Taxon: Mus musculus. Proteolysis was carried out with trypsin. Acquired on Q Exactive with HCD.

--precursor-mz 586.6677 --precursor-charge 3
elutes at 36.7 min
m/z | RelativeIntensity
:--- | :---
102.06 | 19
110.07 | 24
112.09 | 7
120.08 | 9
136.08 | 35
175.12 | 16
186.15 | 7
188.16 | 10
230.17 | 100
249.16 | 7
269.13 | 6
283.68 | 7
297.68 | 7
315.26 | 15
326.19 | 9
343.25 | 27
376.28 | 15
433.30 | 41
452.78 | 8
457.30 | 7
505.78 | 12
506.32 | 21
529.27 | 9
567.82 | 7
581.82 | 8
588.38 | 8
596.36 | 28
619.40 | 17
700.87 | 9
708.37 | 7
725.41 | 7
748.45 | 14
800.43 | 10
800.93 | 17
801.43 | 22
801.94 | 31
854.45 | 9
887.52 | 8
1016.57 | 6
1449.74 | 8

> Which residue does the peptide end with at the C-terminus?
Lysine, written K.

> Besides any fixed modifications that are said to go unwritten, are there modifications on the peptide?
Yes. To be listed: a TMT 6/10/11-plex tag on the N-terminus and a TMT 6/10/11-plex tag on K10.

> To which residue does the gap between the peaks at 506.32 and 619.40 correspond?
Here the gap is 113.08, a match for leucine or isoleucine (L/I) with its residue mass of 113.08.

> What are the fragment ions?
y1 +K(tmt) (376.28) | y2 +G (433.30) | y3 +Y (596.36) | y4 +E (725.41) | y5 +E (854.45) | y6++ +R (505.78) | y9++ +YLE (708.37) | b1 +(tmt)-L (343.25) | b2 +Y (506.32) | b3 +L (619.40) | b4 +E (748.45) | b5++ +R (452.78) | b7++ +EE (581.82) | b5-NH3 (887.52) | b6-NH3 (1016.57) | a1 (315.26) | E immonium (102.06) | R-NH3 immonium (112.09) | Y immonium (136.08) | tag ion (230.17)

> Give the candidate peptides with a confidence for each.
(tmt)-LYLEREEYGK(tmt), probability 0.99

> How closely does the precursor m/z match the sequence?
The expected m/z is 586.6661, making the error +2.7 ppm.

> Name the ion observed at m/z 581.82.
At m/z 581.82 the ion is b7++, which denotes the first 7 residues (LYLEREE), charge 2+.

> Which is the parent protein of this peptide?
COP9 signalosome complex subunit 2 (Cops2, P61202), residues 158 to 167.

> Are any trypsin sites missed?
1, C-terminal to R5.